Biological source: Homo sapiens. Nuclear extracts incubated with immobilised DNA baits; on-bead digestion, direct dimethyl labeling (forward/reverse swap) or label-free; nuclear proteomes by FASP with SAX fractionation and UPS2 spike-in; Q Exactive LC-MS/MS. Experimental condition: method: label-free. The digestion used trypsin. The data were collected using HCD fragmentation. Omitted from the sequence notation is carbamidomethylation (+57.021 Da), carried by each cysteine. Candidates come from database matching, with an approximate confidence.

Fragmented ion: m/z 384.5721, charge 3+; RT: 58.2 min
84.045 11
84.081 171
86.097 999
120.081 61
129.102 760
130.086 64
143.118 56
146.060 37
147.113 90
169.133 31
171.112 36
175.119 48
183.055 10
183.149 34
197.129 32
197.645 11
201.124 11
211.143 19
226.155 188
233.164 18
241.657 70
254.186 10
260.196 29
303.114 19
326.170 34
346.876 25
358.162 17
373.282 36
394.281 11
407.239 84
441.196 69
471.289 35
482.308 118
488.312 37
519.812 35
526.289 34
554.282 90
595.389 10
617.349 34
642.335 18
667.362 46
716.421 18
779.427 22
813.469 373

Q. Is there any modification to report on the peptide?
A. Yes. Modification entry: deamidation on Q6.

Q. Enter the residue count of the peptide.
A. Its length is 10 residues.

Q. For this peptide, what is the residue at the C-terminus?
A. The residue is lysine (K).

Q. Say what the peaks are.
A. {"147.113": "y1", "260.196": "y2", "373.282": "y3", "488.312": "y4", "617.349": "y5", "716.421": "y6", "813.469": "y7", "407.239": "y7^2+", "471.289": "y8^2+", "519.812": "y9^2+", "346.876": "y9^3+", "211.143": "b2", "779.427": "b7", "129.102": "y1-18", "130.086": "y1-17", "183.149": "a2", "169.133": "PV-28 internal", "197.129": "PV internal", "226.155": "PK internal", "326.170": "PVQ[Deamidated] internal", "358.162": "Q[Deamidated]DL internal", "441.196": "PVQ[Deamidated]D internal", "554.282": "PVQ[Deamidated]DL internal", "667.362": "PVQ[Deamidated]DLI internal", "84.081": "immonium K-17", "86.097": "immonium L/I"}

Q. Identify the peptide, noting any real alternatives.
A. LPKPVQ[Deamidated]DLIK
P(correct): 99%